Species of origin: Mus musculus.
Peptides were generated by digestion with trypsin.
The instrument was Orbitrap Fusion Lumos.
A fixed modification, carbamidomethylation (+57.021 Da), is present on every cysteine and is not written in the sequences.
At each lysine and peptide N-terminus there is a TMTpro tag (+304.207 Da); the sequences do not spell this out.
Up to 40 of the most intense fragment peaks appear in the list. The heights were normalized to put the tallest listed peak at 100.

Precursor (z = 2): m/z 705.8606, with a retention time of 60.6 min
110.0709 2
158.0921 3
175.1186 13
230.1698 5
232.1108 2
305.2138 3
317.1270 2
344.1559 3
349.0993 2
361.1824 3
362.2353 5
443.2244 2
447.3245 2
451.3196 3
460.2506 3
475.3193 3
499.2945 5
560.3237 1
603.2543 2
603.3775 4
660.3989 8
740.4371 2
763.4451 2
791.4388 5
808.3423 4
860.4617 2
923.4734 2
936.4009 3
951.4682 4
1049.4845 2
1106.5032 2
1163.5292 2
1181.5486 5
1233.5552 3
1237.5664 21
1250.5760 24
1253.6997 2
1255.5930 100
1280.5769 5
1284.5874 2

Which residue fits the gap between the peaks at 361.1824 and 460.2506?
The peaks are 99.0682 apart, matching valine (V) with residue mass 99.0684.

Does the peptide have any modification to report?
No.

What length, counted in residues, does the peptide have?
Peptide length = 10 residues.

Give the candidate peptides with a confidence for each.
GLQGMCVGER - secure, 99%

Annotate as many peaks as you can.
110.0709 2 ?
158.0921 3 y1-NH3
175.1186 13 y1
230.1698 5 ?
232.1108 2 ?
305.2138 3 cleaved tag
317.1270 2 internal-QGM
344.1559 3 y3-NH3
349.0993 2 internal-GMC
361.1824 3 y3
362.2353 5 b1
443.2244 2 y4-NH3
447.3245 2 a2
451.3196 3 ?
460.2506 3 y4
475.3193 3 b2
499.2945 5 ?
560.3237 1 ?
603.2543 2 y5-NH3
603.3775 4 b3
660.3989 8 b4
740.4371 2 ?
763.4451 2 a5
791.4388 5 b5
808.3423 4 y7
860.4617 2 ?
923.4734 2 a6
936.4009 3 y8
951.4682 4 b6
1049.4845 2 y9
1106.5032 2 ?
1163.5292 2 ?
1181.5486 5 ?
1233.5552 3 ?
1237.5664 21 ?
1250.5760 24 ?
1253.6997 2 ?
1255.5930 100 ?
1280.5769 5 ?
1284.5874 2 ?

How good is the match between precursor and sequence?
A theoretical m/z of 705.8613 puts the error at -1.0 ppm.

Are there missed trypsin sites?
Count: 0.

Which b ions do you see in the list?
b1, b2, b3, b4, b5 and b6.

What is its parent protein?
Peptidyl-prolyl cis-trans isomerase FKBP10 (Fkbp10, Q61576), residues 441 to 450.